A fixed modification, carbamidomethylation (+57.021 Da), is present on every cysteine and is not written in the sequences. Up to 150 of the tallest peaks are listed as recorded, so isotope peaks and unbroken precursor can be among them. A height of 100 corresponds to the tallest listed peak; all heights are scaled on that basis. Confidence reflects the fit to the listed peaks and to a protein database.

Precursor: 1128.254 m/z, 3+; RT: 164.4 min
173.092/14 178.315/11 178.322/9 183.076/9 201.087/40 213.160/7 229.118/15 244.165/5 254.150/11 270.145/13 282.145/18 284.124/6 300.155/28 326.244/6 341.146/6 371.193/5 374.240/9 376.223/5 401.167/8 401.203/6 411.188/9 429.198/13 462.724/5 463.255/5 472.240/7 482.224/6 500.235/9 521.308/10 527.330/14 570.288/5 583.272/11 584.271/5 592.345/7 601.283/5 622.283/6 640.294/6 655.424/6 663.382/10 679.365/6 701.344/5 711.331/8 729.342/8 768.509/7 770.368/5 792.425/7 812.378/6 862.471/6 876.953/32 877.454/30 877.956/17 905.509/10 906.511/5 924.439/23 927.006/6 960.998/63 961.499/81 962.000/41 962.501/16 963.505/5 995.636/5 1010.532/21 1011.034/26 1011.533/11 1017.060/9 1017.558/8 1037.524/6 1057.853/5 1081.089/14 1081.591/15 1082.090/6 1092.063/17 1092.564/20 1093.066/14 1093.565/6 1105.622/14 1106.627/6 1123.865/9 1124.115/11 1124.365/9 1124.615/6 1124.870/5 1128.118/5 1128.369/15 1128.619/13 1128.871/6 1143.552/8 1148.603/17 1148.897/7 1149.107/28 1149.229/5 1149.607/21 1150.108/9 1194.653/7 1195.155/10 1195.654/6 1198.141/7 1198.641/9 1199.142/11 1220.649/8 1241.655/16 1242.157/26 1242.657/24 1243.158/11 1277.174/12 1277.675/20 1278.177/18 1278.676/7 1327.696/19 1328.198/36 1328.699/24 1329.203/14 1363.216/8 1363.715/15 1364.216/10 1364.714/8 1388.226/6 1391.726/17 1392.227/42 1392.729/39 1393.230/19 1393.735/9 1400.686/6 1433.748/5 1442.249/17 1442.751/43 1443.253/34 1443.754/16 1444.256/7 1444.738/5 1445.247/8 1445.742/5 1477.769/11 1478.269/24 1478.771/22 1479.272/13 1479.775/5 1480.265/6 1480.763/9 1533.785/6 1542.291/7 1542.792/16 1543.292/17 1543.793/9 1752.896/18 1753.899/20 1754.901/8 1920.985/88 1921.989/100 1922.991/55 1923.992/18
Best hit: EAVEATGATASVIYVPAPFCKDSILEAAFGGIK (strong)
PTMs: only the fixed ones
Elemental formula: C153H240N36O48S
Monoisotopic mass: 3381.7166 Da
Share of listed intensity explained: 81%
Bonds covered: 23 of 32
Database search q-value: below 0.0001
Neutral mass: 3381.740 Da
Order not fixed by the main ion series: E1-A2, P16-A17, P18-K21, S23-I24, G30-K33
Ions assigned: 374.240 (y(4)), 521.308 (y(5)), 592.345 (y(6)), 663.382 (y(7)), 792.425 (y(8)), 905.509 (y(9)), 1105.622 (y(11)), 1220.649 (y(12)), 1752.896 (y(16)), 876.953 (y(16)^2), 1920.985 (y(18)), 960.998 (y(18)^2), 1010.532 (y(19)^2), 1092.063 (y(20)^2), 1148.603 (y(21)^2), 1198.141 (y(22)^2), 1241.655 (y(23)^2), 1277.174 (y(24)^2), 1327.696 (y(25)^2), 1363.216 (y(26)^2), 1391.726 (y(27)^2), 1442.249 (y(28)^2), 1477.769 (y(29)^2), 1542.291 (y(30)^2), 201.087 (b(2)), 300.155 (b(3)), 429.198 (b(4)), 500.235 (b(5)), 601.283 (b(6)), 729.342 (b(8)), 1433.748 (y(28)-17^2), 183.076 (b(2)-18), 282.145 (b(3)-18), 411.188 (b(4)-18), 482.224 (b(5)-18), 583.272 (b(6)-18), 640.294 (b(7)-18), 711.331 (b(8)-18), 812.378 (b(9)-18), 1444.738 (b(15)-18), 173.092 (a(2)), 401.203 (a(4)), 472.240 (a(5)), 701.344 (a(8)), 213.160 (internal-VI), 229.118 (internal-VE), 371.193 (internal-AVEA), 376.223 (internal-VIY), 463.255 (internal-SVIY), 584.271 (b(6)-18 13C), 877.454 (y(16)^2 13C), 877.956 (y(16)^2 13C2), 906.511 (y(9) 13C), 961.499 (y(18)^2 13C), 962.000 (y(18)^2 13C2), 962.501 (y(18)^2 13C3), 1011.034 (y(19)^2 13C), 1011.533 (y(19)^2 13C2), 1092.564 (y(20)^2 13C), 1093.066 (y(20)^2 13C2), 1093.565 (y(20)^2 13C3), 1106.627 (y(11) 13C), 1149.107 (y(21)^2 13C), 1149.607 (y(21)^2 13C2), 1150.108 (y(21)^2 13C3), 1198.641 (y(22)^2 13C), 1199.142 (y(22)^2 13C2), 1242.157 (y(23)^2 13C), 1242.657 (y(23)^2 13C2), 1243.158 (y(23)^2 13C3), 1277.675 (y(24)^2 13C), 1278.177 (y(24)^2 13C2), 1278.676 (y(24)^2 13C3), 1328.198 (y(25)^2 13C), 1328.699 (y(25)^2 13C2), 1329.203 (y(25)^2 13C3), 1363.715 (y(26)^2 13C), 1364.216 (y(26)^2 13C2), 1364.714 (y(26)^2 13C3), 1392.227 (y(27)^2 13C), 1392.729 (y(27)^2 13C2), 1393.230 (y(27)^2 13C3), 1442.751 (y(28)^2 13C), 1443.253 (y(28)^2 13C2), 1443.754 (y(28)^2 13C3), 1445.742 (b(15)-18 13C), 1478.269 (y(29)^2 13C), 1478.771 (y(29)^2 13C2), 1479.272 (y(29)^2 13C3), 1542.792 (y(30)^2 13C), 1543.292 (y(30)^2 13C2), 1543.793 (y(30)^2 13C3), 1753.899 (y(16) 13C), 1754.901 (y(16) 13C2), 1921.989 (y(18) 13C), 1922.991 (y(18) 13C2), 1923.992 (y(18) 13C3)

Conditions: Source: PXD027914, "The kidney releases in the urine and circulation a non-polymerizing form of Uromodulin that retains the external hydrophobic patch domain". Conditions of this sample: organism: Homo sapiens; method: Orbitrap Fusion Lumos, trypsin digest, EThcD. Proteins were subjected to digestion with trypsin. The fragmentation method was HCD.